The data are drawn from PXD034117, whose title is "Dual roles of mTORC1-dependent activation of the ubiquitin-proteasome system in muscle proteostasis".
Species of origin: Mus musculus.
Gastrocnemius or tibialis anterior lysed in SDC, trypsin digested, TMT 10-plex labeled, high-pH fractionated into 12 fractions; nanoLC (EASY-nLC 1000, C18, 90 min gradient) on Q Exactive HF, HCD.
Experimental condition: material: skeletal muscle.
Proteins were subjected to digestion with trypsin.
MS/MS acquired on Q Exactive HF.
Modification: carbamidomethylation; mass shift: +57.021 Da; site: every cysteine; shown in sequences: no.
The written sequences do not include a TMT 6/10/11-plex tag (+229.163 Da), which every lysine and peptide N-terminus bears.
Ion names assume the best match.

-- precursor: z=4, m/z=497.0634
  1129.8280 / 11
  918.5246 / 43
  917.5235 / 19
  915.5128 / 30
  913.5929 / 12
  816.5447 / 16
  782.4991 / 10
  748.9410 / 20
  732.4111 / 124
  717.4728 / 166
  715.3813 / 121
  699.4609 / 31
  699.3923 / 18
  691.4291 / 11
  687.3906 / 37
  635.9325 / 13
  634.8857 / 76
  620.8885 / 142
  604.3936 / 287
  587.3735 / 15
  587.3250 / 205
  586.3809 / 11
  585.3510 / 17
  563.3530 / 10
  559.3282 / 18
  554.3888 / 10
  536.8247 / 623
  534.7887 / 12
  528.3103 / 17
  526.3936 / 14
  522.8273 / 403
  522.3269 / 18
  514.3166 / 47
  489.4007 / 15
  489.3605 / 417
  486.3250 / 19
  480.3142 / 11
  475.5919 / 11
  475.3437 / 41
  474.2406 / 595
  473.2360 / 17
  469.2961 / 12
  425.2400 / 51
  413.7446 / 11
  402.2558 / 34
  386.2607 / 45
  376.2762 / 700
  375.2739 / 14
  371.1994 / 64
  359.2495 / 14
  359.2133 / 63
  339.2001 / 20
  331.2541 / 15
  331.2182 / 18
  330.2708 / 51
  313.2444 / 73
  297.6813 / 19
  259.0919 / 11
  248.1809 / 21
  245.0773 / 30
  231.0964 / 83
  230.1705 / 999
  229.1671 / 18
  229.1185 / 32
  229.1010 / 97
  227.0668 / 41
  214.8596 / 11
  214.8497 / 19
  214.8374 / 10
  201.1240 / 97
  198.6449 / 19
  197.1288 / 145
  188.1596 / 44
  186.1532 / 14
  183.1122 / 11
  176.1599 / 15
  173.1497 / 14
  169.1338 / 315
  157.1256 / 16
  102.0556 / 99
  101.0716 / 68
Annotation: y(1) at 376.2762, y(2) at 489.3605, y(3) at 604.3936, y(4) at 717.4728, y(5) at 816.5447, y(6) at 913.5929, y(7)++ at 635.9325, b(1) at 359.2133, b(2) at 474.2406, b(3) at 587.3250, b(4) at 715.3813, b(5)++ at 536.8247, b(6)++ at 585.3510, b(7)++ at 634.8857, b(8)++ at 691.4291, b(9)++ at 748.9410, y(1)-NH3 at 359.2495, y(3)-H2O at 586.3809, y(4)-H2O at 699.4609, b(5)-NH3++ at 528.3103, a(1) at 331.2182, a(3) at 559.3282, a(4) at 687.3906, int PV-CO at 169.1338, int PV at 197.1288, int DL-CO at 201.1240, int DL at 229.1185, int PVLD at 425.2400, int QK at 486.3250, int KPV at 554.3888, imm(Q) at 101.0716, imm(E) at 102.0556, tag ion at 230.1705
Proposed peptide: EDLQKPVLDLK (confident)
PTMs: only the fixed ones | Calculated monoisotopic mass: 1984.2177 Da | Precursor error: +3.4 ppm | Share of listed intensity explained: 74% | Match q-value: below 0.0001 | Order not fixed by the main ion series: none